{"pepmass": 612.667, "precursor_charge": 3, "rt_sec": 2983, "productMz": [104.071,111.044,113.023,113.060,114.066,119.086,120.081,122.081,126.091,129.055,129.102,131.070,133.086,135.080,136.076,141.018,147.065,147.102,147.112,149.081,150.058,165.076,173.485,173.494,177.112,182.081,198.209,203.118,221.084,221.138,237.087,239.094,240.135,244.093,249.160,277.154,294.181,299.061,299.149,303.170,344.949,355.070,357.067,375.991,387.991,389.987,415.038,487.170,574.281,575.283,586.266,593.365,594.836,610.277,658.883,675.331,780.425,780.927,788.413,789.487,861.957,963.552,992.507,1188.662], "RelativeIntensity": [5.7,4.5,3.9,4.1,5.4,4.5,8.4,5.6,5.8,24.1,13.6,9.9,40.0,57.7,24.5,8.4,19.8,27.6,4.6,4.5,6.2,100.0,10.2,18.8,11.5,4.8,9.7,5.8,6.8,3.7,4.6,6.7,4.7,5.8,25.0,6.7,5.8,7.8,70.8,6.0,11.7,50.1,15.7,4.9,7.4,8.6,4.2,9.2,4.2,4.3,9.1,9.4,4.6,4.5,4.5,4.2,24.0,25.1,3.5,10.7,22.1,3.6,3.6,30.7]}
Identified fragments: 147.11 = y1; 294.18 = y2; 789.49 = y7; 963.55 = y9; 1188.66 = y11; 594.84 = y11++; 658.88 = y12++; 780.43 = y14++; 861.96 = y15++; 277.15 = b2; 129.10 = y1-H2O; 249.16 = a2; 120.08 = imm. F; 136.08 = imm. Y; 780.93 = y14++ isotope
Rank 1: IYNEKPQSSPLTLAFK 0.99
Mods: none | Chemical formula: C85H134N20O25 | Intensity explained: 24% | Bonds covered: 8 of 15

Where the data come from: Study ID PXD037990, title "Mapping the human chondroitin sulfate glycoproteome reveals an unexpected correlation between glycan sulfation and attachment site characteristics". Experimental condition: organism: Homo sapiens; material: urine; clinical group: healthy; extract: strong anion exchange enriched chondroitin sulfate glycopeptides. The digest was prepared with trypsin. Which instrument and fragmentation? Orbitrap Fusion and HCD.